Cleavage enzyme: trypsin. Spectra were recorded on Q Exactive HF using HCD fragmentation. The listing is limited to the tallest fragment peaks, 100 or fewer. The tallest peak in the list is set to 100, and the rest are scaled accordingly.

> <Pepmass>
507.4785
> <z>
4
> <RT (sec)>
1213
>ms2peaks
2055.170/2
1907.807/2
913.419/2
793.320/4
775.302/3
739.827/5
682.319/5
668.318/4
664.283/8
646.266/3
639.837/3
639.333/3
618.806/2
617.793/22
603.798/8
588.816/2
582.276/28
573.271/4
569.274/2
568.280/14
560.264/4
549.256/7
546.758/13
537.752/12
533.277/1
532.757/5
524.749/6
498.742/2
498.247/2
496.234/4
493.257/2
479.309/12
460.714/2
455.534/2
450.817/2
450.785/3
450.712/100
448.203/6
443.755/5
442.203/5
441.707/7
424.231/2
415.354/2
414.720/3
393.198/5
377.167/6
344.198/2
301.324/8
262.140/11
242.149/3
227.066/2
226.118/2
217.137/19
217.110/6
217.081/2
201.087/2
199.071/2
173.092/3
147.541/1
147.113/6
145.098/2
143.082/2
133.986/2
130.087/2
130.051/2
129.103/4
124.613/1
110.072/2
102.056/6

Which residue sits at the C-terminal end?
K, lysine.

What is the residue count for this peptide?
Its length is 18 residues.

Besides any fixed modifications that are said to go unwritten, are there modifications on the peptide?
No, there is none to report.

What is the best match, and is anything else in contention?
GRYREEEATAAEDTADDK
Estimated confidence: secure, 99%
Next best: none close

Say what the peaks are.
102.056 imm(E) | 129.103 y1-H2O | 130.087 y1-NH3 | 147.113 y1 | 262.140 y2 | 377.167 y3 | 448.203 y4 | 460.714 b7²⁺ | 496.234 b8²⁺ | 537.752 b9-H2O²⁺ | 546.758 b9²⁺ | 549.256 y5 | 573.271 b10-H2O²⁺ | 582.276 b10²⁺ | 617.793 b11²⁺ | 646.266 y6-H2O | 664.283 y6 | 682.319 b12²⁺ | 739.827 b13²⁺ | 775.302 y7-H2O | 793.320 y7

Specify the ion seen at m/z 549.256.
The identity of the m/z 549.256 peak is y5: the last 5 residues (TADDK), charge 1+.

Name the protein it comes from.
Beta-catenin-like protein 1 (Ctnnbl1, Q9CWL8), residues 39 to 56.